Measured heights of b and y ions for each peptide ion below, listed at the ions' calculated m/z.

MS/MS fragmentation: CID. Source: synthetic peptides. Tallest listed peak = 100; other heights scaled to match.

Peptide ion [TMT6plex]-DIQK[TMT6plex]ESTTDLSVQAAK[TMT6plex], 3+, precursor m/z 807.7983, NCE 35
345.197 9 b1
376.276 36 y1
416.758 9 y6(2+)
447.313 18 y2
458.281 9 b2
472.302 9 b4(2+)
473.300 9 y7(2+)
518.350 18 y3
536.824 14 b5(2+)
580.340 9 b6(2+)
630.864 18 b7(2+)
631.861 18 y10(2+)
646.409 45 y4
675.377 9 y11(2+)
681.387 14 b8(2+)
738.901 100 b9(2+)
739.899 18 y12(2+)
745.477 50 y5
795.443 82 b10(2+)
832.509 23 y6
838.959 32 b11(2+)
888.493 36 b12(2+)
918.528 9 y13(2+)
945.593 36 y7
952.522 41 b13(2+)
982.557 5 y14(2+)
988.041 27 b14(2+)
1023.560 18 b15(2+)
1039.099 14 y15(2+)
1072.640 5 b5
1159.672 5 b6

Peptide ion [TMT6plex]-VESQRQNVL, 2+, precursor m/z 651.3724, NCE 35
231.170 3 y2
329.239 23 b1
415.240 21 b5(2+)
458.281 55 b2
473.272 2 y4
479.269 11 b6(2+)
487.257 14 y8(2+)
536.291 98 b7(2+)
545.313 22 b3
585.825 100 b8(2+)
629.373 13 y5
673.372 29 b4
757.432 8 y6
829.473 14 b5
844.464 61 y7
957.531 3 b6
973.506 69 y8
1071.574 4 b7

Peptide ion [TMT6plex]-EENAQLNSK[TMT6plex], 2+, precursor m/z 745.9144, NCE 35
359.213 41 b1
376.276 28 y1
445.269 5 y6(2+)
463.308 43 y2
488.255 55 b2
502.290 2 y7(2+)
566.812 2 y8(2+)
577.351 68 y3
602.298 59 b3
673.335 48 b4
690.435 85 y4
801.394 100 b5
818.493 43 y5
889.530 45 y6
914.478 46 b6
1003.573 61 y7
1028.521 41 b7
1115.553 26 b8
1132.616 43 y8

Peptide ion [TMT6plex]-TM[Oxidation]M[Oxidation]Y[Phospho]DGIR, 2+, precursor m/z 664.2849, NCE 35
230.629 3 y4(2+)
288.203 10 y2
331.218 6 b1
345.224 100 y3
425.662 1 y6(2+)
460.251 2 y4
478.253 3 b2
625.289 38 b3
703.281 2 y5
850.316 4 y6
983.345 63 b5
997.352 4 y7
1040.367 9 b6
1153.451 13 b7

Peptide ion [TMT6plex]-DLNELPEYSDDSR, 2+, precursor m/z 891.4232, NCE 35
262.151 24 y2
345.197 23 b1
371.654 2 y6(2+)
377.178 22 y3
436.175 2 y7(2+)
458.281 13 b2
484.701 1 y8(2+)
492.205 3 y4
541.243 2 y9(2+)
572.324 25 b3
579.237 8 y5
605.765 1 y10(2+)
662.786 5 y11(2+)
701.367 78 b4
719.328 6 y12(2+)
742.300 35 y6
814.451 100 b5
871.343 28 y7
911.504 5 b6
968.396 72 y8
1040.546 36 b7
1081.480 38 y9
1203.609 16 b8
1210.522 8 y10
1290.641 6 b9
1324.565 15 y11
1405.668 31 b10
1437.649 19 y12
1520.695 61 b11
1607.727 12 b12

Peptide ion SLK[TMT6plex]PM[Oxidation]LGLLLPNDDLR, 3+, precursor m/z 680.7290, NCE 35
288.203 4 y2
365.180 4 y6(2+)
401.738 2 b5(2+)
403.230 2 y3
421.722 3 y7(2+)
458.280 5 b6(2+)
478.264 3 y8(2+)
486.791 6 b7(2+)
534.806 9 y9(2+)
543.333 37 b8(2+)
558.381 18 b3
563.317 1 y10(2+)
599.875 54 b9(2+)
619.859 4 y11(2+)
632.300 5 y5
655.434 11 b4
656.417 100 b10(2+)
693.376 2 y12(2+)
704.944 4 b11(2+)
729.353 97 y6
741.903 26 y13(2+)
761.965 1 b12(2+)
802.469 2 b5
819.479 2 b13(2+)
842.437 35 y7
876.992 14 b14(2+)
915.553 1 b6
920.532 2 y14(2+)
933.534 6 b15(2+)
955.521 16 y8
972.575 1 b7
1068.605 5 y9
1085.659 1 b8
1125.626 5 y10
1198.743 1 b9
1238.710 1 y11
1311.827 2 b10

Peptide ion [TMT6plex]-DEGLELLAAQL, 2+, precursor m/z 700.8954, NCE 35
260.160 24 y2
331.198 17 y3
402.235 21 y4
515.319 14 y5
628.403 10 y6
644.345 21 b4
757.445 7 y7
773.388 21 b5
886.472 41 b6
999.556 100 b7
1056.594 7 y10
1070.593 65 b8
1141.630 76 b9

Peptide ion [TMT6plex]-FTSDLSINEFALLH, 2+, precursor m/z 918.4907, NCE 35
269.161 8 y2
377.239 9 b1
382.245 9 y3
453.282 11 y4
478.286 8 b2
565.318 6 b3
600.350 11 y5
636.335 8 y11(2+)
680.345 62 b4
729.393 21 y6
730.375 26 y13(2+)
793.429 53 b5
843.436 79 y7
880.461 100 b6
956.520 2 y8
993.545 60 b7
1043.552 9 y9
1107.588 25 b8
1156.636 25 y10
1236.631 43 b9
1271.663 2 y11
1358.695 4 y12
1383.699 15 b10
1454.736 34 b11
1459.743 6 y13
1567.821 40 b12
1680.905 70 b13

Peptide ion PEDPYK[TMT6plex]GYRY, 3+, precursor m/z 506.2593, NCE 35
227.103 9 b2
342.130 28 b3
439.182 1 b4
458.266 5 y5(2+)
480.255 6 b6(2+)
539.798 4 y6(2+)
558.267 5 y4
588.324 100 y7(2+)
590.298 2 b8(2+)
645.838 54 y8(2+)
668.348 3 b9(2+)
710.359 29 y9(2+)